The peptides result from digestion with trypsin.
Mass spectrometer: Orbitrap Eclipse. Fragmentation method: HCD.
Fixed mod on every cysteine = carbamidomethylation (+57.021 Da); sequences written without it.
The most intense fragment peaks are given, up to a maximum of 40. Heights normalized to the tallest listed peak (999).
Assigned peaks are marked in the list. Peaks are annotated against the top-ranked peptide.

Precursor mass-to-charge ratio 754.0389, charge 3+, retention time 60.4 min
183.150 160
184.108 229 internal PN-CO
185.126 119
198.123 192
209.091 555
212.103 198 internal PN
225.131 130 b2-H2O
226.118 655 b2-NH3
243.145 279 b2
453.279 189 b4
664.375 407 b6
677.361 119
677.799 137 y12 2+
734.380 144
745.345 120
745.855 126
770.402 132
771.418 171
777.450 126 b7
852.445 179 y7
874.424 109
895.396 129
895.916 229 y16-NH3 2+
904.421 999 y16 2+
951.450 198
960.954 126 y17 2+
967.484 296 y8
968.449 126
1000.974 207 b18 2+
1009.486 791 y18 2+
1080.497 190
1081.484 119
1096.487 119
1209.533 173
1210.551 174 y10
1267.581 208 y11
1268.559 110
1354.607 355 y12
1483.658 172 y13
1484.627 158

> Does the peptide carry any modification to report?
No, none.

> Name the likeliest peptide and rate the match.
1) NKPLPNIESGNEDDDSFKIK (99%)

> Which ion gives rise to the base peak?
m/z: 904.421 | Ion: y16 2+ | Description: the last 16 residues (PNIESGNEDDDSFKIK), charge 2+

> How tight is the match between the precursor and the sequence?
Since the calculated m/z is 754.0412, the error works out to -3.1 ppm.

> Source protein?
Eukaryotic translation initiation factor 5B (Eif5b, A0A8C2LV21), residues 206 to 225.